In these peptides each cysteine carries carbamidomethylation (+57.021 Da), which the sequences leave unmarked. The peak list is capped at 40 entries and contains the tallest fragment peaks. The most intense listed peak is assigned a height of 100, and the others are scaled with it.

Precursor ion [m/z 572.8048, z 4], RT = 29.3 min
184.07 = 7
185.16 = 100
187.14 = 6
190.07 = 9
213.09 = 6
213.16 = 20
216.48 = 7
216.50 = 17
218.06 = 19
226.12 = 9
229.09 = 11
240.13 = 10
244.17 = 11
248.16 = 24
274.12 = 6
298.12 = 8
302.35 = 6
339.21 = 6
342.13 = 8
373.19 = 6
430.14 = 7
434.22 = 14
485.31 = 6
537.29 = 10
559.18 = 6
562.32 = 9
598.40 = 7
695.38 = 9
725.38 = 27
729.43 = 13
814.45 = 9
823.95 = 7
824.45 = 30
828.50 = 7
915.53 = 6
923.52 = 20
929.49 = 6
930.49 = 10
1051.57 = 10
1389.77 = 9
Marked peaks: {"a2": 185.16, "internal-CG-CO": 190.07, "internal-PD": 213.09, "b2": 213.16, "internal-CG": 218.06, "internal-PQ": 226.12, "y2": 248.16, "internal-IC": 274.12, "internal-PDE": 342.13, "b3": 373.19, "internal-CGPD": 430.14, "y4": 434.22, "y5": 562.32, "y12++": 695.38, "y6": 725.38, "y14++": 823.95, "y7": 824.45, "y8": 923.52, "y9": 1051.57, "y12": 1389.77}
Peptide candidates:
1. VICGPDEKPQIQVVYKGETK (confidence 99%)
Modifications: only the fixed ones | Bonds covered: 11 of 19 | Protein: Cytosolic HSP70 (QR46_4664, A0A132NNL3) | Location: 115-134 | Residues whose order the peaks leave open: V1-I2, G4-D6, E7-K8, P9-I11, G17-E18, T19-K20

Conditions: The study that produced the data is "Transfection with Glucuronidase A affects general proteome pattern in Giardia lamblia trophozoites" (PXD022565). The sample was sourced from Giardia duodenalis assemblage B. Sample details: strain: WBC6; material: trophozoites; genotype: wild type (untransfected); medium: modified TYI-S-33. The digestion used trypsin. Instrument used: Q Exactive HF. Fragmentation used: HCD.